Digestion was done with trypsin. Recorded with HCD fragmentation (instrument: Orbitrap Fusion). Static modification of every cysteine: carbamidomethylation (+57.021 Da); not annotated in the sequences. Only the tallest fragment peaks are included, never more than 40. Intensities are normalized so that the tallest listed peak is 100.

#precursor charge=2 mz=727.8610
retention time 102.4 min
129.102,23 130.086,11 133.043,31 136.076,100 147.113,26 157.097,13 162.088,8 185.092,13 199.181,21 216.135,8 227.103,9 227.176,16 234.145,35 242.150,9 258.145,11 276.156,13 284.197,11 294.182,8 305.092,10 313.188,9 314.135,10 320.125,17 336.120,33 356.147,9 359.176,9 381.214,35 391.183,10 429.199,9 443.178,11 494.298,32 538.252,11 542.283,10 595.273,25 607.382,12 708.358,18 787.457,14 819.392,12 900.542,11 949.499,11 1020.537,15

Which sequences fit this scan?
DGYVALQLGFDEK
Probability: 99%
Could also be: none close

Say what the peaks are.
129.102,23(y1-H2O+) 130.086,11(y1-NH3+) 133.043,31(unassigned) 136.076,100(immonium Y) 147.113,26(y1+) 157.097,13(unassigned) 162.088,8(unassigned) 185.092,13(unassigned) 199.181,21(unassigned) 216.135,8(unassigned) 227.103,9(unassigned) 227.176,16(unassigned) 234.145,35(unassigned) 242.150,9(int. LQ) 258.145,11(y2-H2O+) 276.156,13(y2+) 284.197,11(int. VAL) 294.182,8(unassigned) 305.092,10(unassigned) 313.188,9(int. ALQ) 314.135,10(unassigned) 320.125,17(int. GFD) 336.120,33(b3+) 356.147,9(unassigned) 359.176,9(unassigned) 381.214,35(unassigned) 391.183,10(y3+) 429.199,9(unassigned) 443.178,11(unassigned) 494.298,32(unassigned) 538.252,11(y4+) 542.283,10(unassigned) 595.273,25(y5+) 607.382,12(unassigned) 708.358,18(y6+) 787.457,14(unassigned) 819.392,12(y7-NH3+) 900.542,11(unassigned) 949.499,11(y8+) 1020.537,15(y9+)